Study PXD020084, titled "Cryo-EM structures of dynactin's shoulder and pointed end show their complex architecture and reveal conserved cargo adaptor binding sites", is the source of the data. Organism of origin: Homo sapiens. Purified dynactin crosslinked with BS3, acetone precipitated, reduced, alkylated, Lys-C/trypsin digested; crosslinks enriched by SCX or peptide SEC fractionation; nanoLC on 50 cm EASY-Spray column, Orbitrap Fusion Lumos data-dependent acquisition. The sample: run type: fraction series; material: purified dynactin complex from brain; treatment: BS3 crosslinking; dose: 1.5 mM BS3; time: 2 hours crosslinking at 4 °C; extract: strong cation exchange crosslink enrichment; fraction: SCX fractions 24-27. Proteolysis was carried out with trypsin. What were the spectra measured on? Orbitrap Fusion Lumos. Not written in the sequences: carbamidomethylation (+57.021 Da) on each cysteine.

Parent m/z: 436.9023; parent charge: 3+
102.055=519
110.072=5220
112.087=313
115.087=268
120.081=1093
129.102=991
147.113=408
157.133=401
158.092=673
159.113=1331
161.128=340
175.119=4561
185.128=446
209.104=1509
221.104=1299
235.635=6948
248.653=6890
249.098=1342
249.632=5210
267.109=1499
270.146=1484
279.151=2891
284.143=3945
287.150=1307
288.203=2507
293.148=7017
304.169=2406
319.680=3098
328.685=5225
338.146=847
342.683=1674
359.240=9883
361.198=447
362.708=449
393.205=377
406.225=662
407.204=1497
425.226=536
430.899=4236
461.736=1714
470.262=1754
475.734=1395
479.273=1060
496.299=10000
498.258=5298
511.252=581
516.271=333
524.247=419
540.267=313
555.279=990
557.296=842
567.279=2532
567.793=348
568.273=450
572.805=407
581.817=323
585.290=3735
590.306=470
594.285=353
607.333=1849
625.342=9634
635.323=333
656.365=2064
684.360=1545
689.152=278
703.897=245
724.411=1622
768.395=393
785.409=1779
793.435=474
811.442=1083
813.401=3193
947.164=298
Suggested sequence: FRGHSVEHALR
Match probability: 0.99
Mods: none | Molecular formula: C57H89N21O15 | Calculated monoisotopic mass: 1307.6847 Da | Intensity explained: 79% | Bond coverage: 8 of 10 | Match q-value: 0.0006 | From protein: Heat shock 70 kDa protein 12A (HSPA12A, O43301) | Observed mass: 1307.685 Da | Residues the ladder does not order: F1-G3
What each peak is: 496.299: y4 | 359.240: y3 | 625.342: y5 | 293.148: b5++ | 248.653: y4++ | 498.258: b4 | 110.072: Imm-H | 249.632: b4++ | 175.119: y1 | 430.899: precursor-H2O+++ | 284.143: b5-H2O++ | 585.290: b5 | 813.401: b7 | 567.279: b5-H2O | 288.203: y2 | 304.169: y5-H2O++ | 656.365: a6 | 607.333: y5-H2O | 785.409: a7 | 470.262: a4 | 342.683: b6++ | 724.411: y6 | 684.360: b6 | 209.104: int. HA | 267.109: int. EH | 407.204: b7++ | 475.734: b8++ | 249.098: int. EH-H2O | 287.150: b2-NH3 | 120.081: Imm-F | 811.442: y7 | 479.273: y4-NH3 | 338.146: int. EHA | 557.296: a5 | 158.092: y1-NH3 | 406.225: y7++ | 511.252: b9++ | 102.055: Imm-E | 793.435: y7-H2O | 362.708: y6++ | 361.198: b3 | 185.128: int. AL | 572.805: y10-NH3++ | 157.133: int. AL-CO | 567.793: b10++ | 112.087: Imm-R-NH3